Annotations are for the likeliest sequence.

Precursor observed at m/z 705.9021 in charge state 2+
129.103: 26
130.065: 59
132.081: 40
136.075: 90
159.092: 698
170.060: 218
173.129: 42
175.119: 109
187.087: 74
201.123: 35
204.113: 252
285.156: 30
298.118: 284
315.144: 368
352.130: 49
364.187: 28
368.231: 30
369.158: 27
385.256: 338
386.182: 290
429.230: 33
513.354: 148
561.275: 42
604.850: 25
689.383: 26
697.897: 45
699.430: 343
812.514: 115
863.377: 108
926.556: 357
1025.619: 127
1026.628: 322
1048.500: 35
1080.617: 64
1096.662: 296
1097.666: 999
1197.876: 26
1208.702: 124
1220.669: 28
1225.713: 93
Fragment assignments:
ion	m/z
y1 +R	175.119
y3 +PI	385.256
y4 +K	513.354
y5 +W	699.430
y6 +I	812.514
y7 +N	926.556
y8 +V	1025.619
y9 +A	1096.662
b2 +WQ	315.144
b3 +A	386.182
y3-NH3	368.231
b2-NH3	298.118
b3-NH3	369.158
int AVN	285.156
immonium W	159.092
Possible identities:
1. WQAVNIWKPIR (0.99)
Chemical formula: C68H103N19O14
Theoretical neutral mass: 1409.7932 Da
Mass error: -2.5 ppm
Share of listed intensity explained: 55%
Taxon: Sordaria macrospora
Precursor neutral mass: 1409.790 Da
Order taken from the database: W1-Q2, P9-I10

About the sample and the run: The origin of the sample is Sordaria macrospora. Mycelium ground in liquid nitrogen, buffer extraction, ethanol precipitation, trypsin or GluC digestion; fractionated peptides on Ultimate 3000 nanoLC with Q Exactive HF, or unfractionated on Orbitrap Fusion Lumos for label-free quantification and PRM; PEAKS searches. Sample conditions: strain: R19027 (wild type); genotype: wild type; genome: PRJNA391581; material: mycelium; time: 7 days; medium: BMM liquid medium; method: trypsin digestion, pH 8. Protease for the digest: trypsin.